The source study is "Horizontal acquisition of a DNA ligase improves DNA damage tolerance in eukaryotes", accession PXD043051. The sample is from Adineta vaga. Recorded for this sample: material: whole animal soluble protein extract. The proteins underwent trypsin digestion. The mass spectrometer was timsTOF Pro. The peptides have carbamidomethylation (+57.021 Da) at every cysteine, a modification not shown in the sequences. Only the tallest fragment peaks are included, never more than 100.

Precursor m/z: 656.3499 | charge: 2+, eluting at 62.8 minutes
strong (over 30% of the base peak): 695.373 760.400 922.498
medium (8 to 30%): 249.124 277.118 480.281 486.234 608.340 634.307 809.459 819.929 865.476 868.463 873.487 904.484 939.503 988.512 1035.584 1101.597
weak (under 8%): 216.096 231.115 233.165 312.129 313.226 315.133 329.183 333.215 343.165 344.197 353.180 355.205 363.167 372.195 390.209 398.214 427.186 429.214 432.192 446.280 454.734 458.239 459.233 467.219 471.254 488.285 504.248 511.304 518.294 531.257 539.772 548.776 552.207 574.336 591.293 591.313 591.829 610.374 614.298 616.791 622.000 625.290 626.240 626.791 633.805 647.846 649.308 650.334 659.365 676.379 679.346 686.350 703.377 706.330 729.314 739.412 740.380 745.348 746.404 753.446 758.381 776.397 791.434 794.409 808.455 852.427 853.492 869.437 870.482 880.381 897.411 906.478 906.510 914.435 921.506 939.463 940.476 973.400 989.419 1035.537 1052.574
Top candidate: EFIGGISQFSVK
Probability: 0.99
Calculated mass: 1310.6871 Da | Bond coverage: 9 of 11 | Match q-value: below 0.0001 | Neutral mass: 1310.685 Da | Stretches of unproven order: S10-K12
Peak assignments: y3 +SVK (333.215); y4 +F (480.281); y5 +Q (608.340); y6 +S (695.373); y7 +I (808.455); y8 +G (865.476); y9 +G (922.498); y10 +I (1035.584); y10(2+) (518.294); y11(2+) +F (591.829); b2 +EF (277.118); b5 +IGG (504.248); y5-NH3 (591.313); y7-NH3 (791.434); y9-H2O (904.484); b3-H2O (372.195); b4-H2O (429.214); b5-H2O (486.234); b7-H2O (686.350); a2 (249.124); internal-SQ (216.096); internal-ISQ (329.183); internal-SQF (363.167)